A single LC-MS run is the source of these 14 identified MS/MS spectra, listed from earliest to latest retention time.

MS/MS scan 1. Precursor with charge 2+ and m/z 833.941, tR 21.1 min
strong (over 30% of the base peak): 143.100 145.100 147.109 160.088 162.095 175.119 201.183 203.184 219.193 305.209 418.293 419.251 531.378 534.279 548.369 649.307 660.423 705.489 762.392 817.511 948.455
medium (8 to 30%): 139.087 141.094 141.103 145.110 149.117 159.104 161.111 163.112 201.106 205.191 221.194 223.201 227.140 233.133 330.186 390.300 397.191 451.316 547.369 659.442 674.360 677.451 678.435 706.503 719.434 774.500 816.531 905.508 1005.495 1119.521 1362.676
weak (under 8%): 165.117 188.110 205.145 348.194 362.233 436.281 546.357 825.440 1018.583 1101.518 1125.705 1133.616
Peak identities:
419.251  b(1)+
451.316  y(1)+
534.279  b(2)+
548.369  y(2)+
649.307  b(3)+
719.434  y(4)+
762.392  b(4)+
825.440  precursor-NH3++
905.508  y(6)+
948.455  b(6)+
1018.583  y(7)+
1101.518  b(8)-H2O+
1119.521  b(8)+
1133.616  y(8)+
Hits:
1) [iTRAQ8plex]-NDDIADGNPK[iTRAQ8plex], 0.99

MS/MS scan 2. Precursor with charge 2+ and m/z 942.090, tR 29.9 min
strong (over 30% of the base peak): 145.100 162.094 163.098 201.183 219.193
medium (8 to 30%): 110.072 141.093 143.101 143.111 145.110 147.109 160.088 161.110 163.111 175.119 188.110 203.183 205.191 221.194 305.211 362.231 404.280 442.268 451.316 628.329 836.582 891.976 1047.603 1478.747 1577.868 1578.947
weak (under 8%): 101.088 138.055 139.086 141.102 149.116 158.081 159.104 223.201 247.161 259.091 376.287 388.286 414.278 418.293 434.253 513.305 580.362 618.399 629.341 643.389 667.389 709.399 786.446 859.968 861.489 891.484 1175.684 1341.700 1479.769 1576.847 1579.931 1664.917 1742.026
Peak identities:
305.211  tag ion
376.287  a(1)+
404.280  b(1)+
451.316  y(1)+
580.362  y(2)+
709.399  y(3)+
836.582  b(2)+
1047.603  y(6)+
Hits:
1) [iTRAQ8plex]-VK[iTRAQ8plex]PQLEEK[iTRAQ8plex], 0.90

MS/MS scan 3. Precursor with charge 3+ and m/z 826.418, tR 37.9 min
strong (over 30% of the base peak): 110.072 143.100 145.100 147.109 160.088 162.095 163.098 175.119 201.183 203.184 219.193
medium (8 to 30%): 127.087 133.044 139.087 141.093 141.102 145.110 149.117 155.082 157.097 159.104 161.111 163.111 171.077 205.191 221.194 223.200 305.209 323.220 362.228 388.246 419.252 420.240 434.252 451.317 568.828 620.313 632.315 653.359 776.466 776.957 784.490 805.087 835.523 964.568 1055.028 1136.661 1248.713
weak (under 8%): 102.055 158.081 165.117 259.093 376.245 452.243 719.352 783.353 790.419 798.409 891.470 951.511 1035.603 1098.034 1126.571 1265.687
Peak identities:
102.055  Imm-E
133.044  Imm-C(cam)
175.119  y(1)+
305.209  tag ion
452.243  b(1)+
568.828  y(7)++
632.315  b(3)-CH4SO+
783.353  b(4)+
798.409  y(11)++
805.087  precursor-CH4SO+++
835.523  y(4)+
891.470  y(13)++
964.568  y(5)+
1035.603  y(6)+
1136.661  y(7)+
1265.687  y(8)+
Hits:
1) [iTRAQ8plex]-M[Oxidation]EDSVGC[Carbamidomethyl]LETAEEVK[iTRAQ8plex]R, 0.90

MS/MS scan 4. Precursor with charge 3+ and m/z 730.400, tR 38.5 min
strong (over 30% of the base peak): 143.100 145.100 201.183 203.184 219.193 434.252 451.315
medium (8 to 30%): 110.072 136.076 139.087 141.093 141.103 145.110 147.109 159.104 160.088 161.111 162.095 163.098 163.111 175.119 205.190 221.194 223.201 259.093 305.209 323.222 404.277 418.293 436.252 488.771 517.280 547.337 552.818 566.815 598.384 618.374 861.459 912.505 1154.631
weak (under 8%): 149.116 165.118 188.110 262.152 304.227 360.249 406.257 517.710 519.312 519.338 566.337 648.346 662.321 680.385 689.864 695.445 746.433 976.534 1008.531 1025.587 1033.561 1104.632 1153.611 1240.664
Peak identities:
136.076  Imm-Y
305.209  tag ion
418.293  b(1)+
451.315  y(1)+
488.771  b(6)++
517.280  b(7)++
566.337  y(2)+
566.815  b(8)++
648.346  b(9)++
680.385  y(3)+
689.864  b(10)-H2O++
976.534  b(6)+
1033.561  b(7)+
Hits:
1) [iTRAQ8plex]-LRTEGDGVYTLNDK[iTRAQ8plex], 0.90
Probable second peptide in the scan: [iTRAQ8plex]-EIAQDFK[iTRAQ8plex], charge 2, m/z 729.92; its peaks: b(2)+ 547.337, y(2)+ 598.384, b(3)+ 618.374, b(4)+ 746.433, b(5)+ 861.459, y(5)+ 912.505, b(6)+ 1008.531, y(6)+ 1025.587

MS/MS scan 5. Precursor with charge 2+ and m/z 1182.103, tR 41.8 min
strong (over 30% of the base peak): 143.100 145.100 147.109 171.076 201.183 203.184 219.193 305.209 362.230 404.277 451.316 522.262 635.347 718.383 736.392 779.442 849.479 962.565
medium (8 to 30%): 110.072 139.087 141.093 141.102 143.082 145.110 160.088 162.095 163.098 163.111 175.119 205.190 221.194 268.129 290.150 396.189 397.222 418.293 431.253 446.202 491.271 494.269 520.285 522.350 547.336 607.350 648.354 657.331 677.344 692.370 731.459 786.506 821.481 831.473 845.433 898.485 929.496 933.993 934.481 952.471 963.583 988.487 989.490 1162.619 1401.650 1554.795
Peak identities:
305.209  tag ion
362.230  b(1)+
451.316  y(1)+
494.269  a(2)+
522.262  b(2)+
522.350  y(2)+
607.350  a(3)+
635.347  b(3)+
718.383  b(4)-H2O+
736.392  b(4)+
821.481  a(5)+
831.473  b(5)-H2O+
849.479  b(5)+
962.565  b(6)+
1401.650  y(11)+
Hits:
1) [iTRAQ8plex]-GC[Carbamidomethyl]ITIIGGGDTATC[Carbamidomethyl]C[Carbamidomethyl]AK[iTRAQ8plex], 0.99

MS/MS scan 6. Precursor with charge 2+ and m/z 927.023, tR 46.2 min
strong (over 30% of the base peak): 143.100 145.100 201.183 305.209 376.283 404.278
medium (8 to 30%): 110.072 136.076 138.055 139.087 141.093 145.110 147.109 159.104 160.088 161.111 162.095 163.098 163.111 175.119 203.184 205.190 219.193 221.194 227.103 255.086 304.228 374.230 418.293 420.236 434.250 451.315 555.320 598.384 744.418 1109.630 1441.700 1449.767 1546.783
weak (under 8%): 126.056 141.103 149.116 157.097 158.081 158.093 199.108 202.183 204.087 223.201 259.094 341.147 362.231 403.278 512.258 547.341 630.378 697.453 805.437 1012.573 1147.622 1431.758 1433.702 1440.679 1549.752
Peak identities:
305.209  tag ion
341.147  internal PEN
376.283  a(1)+
404.278  b(1)+
451.315  y(1)+
555.320  y(7)++
598.384  y(2)+
630.378  b(3)+
697.453  y(3)+
744.418  b(4)+
1012.573  y(6)+
1109.630  y(7)+
1431.758  y(10)-H2O+
1449.767  y(10)+
Hits:
1) [iTRAQ8plex]-VPENPPSMVFK[iTRAQ8plex], 0.99

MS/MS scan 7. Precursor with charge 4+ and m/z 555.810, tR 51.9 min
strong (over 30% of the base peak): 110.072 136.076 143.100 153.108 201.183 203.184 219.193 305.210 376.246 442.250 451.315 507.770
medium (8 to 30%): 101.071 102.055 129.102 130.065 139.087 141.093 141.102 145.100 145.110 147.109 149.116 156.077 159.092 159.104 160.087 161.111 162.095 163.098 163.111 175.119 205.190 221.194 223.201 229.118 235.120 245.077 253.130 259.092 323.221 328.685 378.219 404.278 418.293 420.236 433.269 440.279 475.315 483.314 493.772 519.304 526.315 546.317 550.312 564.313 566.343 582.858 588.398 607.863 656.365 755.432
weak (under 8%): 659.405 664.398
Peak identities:
101.071  Imm-Q
102.055  Imm-E
110.072  Imm-H
305.210  tag ion
328.685  b(3)++
378.219  b(4)++
404.278  b(1)+
442.250  b(5)++
451.315  y(1)+
507.770  b(6)++
519.304  b(2)+
564.313  b(7)++
566.343  y(2)+
656.365  b(3)+
755.432  b(4)+
Hits:
1) [iTRAQ8plex]-VDHVQMIVLDEADK[iTRAQ8plex], 0.99

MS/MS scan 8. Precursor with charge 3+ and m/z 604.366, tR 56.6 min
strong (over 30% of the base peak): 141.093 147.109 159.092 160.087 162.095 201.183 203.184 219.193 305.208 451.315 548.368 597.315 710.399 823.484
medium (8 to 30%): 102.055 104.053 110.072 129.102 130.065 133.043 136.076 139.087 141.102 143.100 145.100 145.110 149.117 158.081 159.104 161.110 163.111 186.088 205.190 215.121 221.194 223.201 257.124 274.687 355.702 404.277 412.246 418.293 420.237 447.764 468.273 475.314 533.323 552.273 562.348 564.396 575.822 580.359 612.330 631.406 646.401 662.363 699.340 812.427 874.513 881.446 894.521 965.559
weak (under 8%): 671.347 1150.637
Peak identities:
102.055  Imm-E
136.076  Imm-Y
257.124  internal AAN
274.687  y(2)++
451.315  y(1)+
468.273  b(1)+
548.368  y(2)+
597.315  b(2)+
710.399  b(3)+
823.484  b(4)+
894.521  b(5)+
965.559  b(6)+
1150.637  b(8)+
Hits:
1) [iTRAQ8plex]-YEILAANAIPK[iTRAQ8plex], 0.99

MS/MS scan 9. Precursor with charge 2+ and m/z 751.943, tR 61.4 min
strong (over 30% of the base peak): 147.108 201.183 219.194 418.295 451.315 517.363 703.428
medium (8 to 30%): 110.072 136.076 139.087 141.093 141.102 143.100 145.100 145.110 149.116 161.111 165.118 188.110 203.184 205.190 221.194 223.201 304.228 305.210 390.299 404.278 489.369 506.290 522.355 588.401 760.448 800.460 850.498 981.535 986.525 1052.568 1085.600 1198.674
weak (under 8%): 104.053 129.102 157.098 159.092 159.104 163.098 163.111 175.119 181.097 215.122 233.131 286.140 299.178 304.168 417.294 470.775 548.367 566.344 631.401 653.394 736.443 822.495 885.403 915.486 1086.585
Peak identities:
104.053  Imm-M
286.140  internal VAD
305.210  tag ion
390.299  a(1)+
418.295  b(1)+
451.315  y(1)+
489.369  a(2)+
517.363  b(2)+
522.355  y(2)+
588.401  b(3)+
653.394  y(3)+
703.428  b(4)+
800.460  y(4)+
822.495  a(5)+
850.498  b(5)+
915.486  y(5)+
981.535  b(6)+
986.525  y(6)+
1052.568  b(7)+
1085.600  y(7)+
Hits:
1) [iTRAQ8plex]-LVADFMAK[iTRAQ8plex], 0.99

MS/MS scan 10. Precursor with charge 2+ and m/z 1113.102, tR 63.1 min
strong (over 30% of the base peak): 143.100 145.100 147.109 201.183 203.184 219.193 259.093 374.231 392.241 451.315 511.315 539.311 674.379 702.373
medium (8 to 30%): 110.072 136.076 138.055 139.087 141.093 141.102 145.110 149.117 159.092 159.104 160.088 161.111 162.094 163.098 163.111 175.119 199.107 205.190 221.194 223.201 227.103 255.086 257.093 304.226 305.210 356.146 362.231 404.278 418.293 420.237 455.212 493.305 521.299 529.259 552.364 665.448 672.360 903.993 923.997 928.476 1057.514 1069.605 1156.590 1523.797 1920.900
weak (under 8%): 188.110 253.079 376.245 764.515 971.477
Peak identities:
136.076  Imm-Y
305.210  tag ion
356.146  internal PEE
392.241  b(1)+
451.315  y(1)+
455.212  internal PEEV
511.315  a(2)+
521.299  b(2)-H2O+
539.311  b(2)+
552.364  y(2)+
665.448  y(3)+
674.379  a(3)+
702.373  b(3)+
764.515  y(4)+
928.476  b(5)+
1057.514  b(6)+
1069.605  y(7)+
1156.590  b(7)+
Hits:
1) [iTRAQ8plex]-SFYPEEVSSMVLTK[iTRAQ8plex], 0.99

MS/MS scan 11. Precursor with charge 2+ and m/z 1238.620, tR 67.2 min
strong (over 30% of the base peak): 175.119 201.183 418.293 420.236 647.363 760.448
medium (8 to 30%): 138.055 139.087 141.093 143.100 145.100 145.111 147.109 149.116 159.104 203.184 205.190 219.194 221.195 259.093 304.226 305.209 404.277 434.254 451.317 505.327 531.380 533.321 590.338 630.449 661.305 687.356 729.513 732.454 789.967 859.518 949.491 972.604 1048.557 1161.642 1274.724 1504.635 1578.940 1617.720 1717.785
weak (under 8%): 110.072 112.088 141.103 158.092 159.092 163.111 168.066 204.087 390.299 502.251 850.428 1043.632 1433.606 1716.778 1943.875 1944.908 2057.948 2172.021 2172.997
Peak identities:
112.088  Imm-R-NH3
158.092  y(1)-NH3+
159.092  Imm-W
175.119  y(1)+
305.209  tag ion
420.236  b(1)+
505.327  a(2)+
533.321  b(2)+
590.338  b(3)+
647.363  b(4)+
661.305  y(5)+
732.454  a(5)+
760.448  b(5)+
859.518  b(6)+
972.604  b(7)+
1043.632  b(8)+
1433.606  y(12)+
1504.635  y(13)+
1617.720  y(14)+
1716.778  y(15)+
Hits:
1) [iTRAQ8plex]-DLGGIVLANAC[Carbamidomethyl]GPC[Carbamidomethyl]IGQWDR, 0.99

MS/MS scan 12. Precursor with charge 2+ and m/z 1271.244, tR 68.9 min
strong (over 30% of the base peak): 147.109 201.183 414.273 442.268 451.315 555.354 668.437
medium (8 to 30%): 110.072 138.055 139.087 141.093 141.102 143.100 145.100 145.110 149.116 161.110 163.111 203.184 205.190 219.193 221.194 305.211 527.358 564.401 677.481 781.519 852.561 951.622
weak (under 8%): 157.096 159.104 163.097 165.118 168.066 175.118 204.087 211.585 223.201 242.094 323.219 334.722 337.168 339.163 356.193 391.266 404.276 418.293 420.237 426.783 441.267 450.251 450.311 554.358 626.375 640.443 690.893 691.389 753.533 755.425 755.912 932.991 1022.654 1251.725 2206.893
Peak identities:
110.072  Imm-H
305.211  tag ion
356.193  internal LNQ
414.273  a(1)+
442.268  b(1)+
451.315  y(1)+
527.358  a(2)+
555.354  b(2)+
564.401  y(2)+
626.375  b(9)++
640.443  a(3)+
668.437  b(3)+
677.481  y(3)+
690.893  b(10)++
691.389  b(10)++ isotope
781.519  b(4)+
852.561  b(5)+
932.991  b(14)++
951.622  b(6)+
1022.654  b(7)+
1251.725  b(9)+
Hits:
1) [iTRAQ8plex]-HILLAVANDEELNQLLK[iTRAQ8plex], 0.99

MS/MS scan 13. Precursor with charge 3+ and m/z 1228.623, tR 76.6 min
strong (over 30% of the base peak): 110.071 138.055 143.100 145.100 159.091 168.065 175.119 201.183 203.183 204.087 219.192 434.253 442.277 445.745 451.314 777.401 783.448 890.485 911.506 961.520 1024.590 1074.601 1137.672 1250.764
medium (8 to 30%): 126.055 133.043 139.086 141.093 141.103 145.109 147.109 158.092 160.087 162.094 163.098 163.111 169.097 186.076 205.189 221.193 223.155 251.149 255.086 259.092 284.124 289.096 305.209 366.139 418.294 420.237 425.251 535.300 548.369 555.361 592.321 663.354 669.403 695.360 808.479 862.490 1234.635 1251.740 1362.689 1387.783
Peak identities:
110.071  Imm-H
133.043  Imm-C(cam)
141.103  internal PA-CO
158.092  y(1)-NH3+
159.091  Imm-W
169.097  internal PA
175.119  y(1)+
223.155  internal HL-CO
251.149  internal HL
289.096  internal C[Carbamidomethyl]Q
305.209  tag ion
425.251  y(4)-NH3+
434.253  b(1)+
442.277  y(4)+
535.300  b(2)+
555.361  y(5)+
592.321  b(3)+
663.354  b(4)+
669.403  y(6)+
777.401  b(5)+
783.448  y(7)+
862.490  a(6)+
890.485  b(6)+
911.506  y(8)+
961.520  b(7)+
1024.590  y(9)+
1074.601  b(8)+
1137.672  y(10)+
1234.635  b(9)+
1250.764  y(11)+
1362.689  b(10)+
Hits:
1) [iTRAQ8plex]-ETGANLAIC[Carbamidomethyl]QWGFDDEANHLLLQNNLPAVR, 0.99

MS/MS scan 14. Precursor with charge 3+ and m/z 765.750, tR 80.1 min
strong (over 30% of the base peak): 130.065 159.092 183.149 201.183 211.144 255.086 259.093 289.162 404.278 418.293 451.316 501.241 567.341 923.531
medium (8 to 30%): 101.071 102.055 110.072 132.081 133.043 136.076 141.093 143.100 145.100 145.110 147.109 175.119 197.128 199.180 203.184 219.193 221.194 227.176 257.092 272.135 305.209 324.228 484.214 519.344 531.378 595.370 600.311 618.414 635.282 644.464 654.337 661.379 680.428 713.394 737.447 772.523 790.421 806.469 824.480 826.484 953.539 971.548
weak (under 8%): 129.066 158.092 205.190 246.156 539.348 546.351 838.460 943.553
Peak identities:
101.071  Imm-Q
136.076  Imm-Y
158.092  y(1)-NH3+
159.092  Imm-W
175.119  y(1)+
183.149  internal PL-CO
197.128  internal VP
199.180  internal LL-CO
211.144  internal PL
227.176  internal LL
272.135  y(2)-NH3+
289.162  y(2)+
324.228  internal PLL
404.278  b(1)+
484.214  y(4)-NH3+
501.241  y(4)+
539.348  a(2)+
567.341  b(2)+
600.311  y(5)+
654.337  y(11)-NH3++
680.428  b(3)+
713.394  y(6)+
737.447  b(4)+
806.469  b(5)-H2O+
824.480  b(5)+
826.484  y(7)+
923.531  y(8)+
943.553  a(6)+
953.539  b(6)-H2O+
971.548  b(6)+
Hits:
1) [iTRAQ8plex]-VYIGSFWSQPLLVPDNR, 0.99

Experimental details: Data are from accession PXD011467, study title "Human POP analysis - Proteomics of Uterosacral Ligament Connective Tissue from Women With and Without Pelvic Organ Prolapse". The sample was sourced from Homo sapiens. The peptides result from digestion with trypsin. Acquisition instrument: Q Exactive.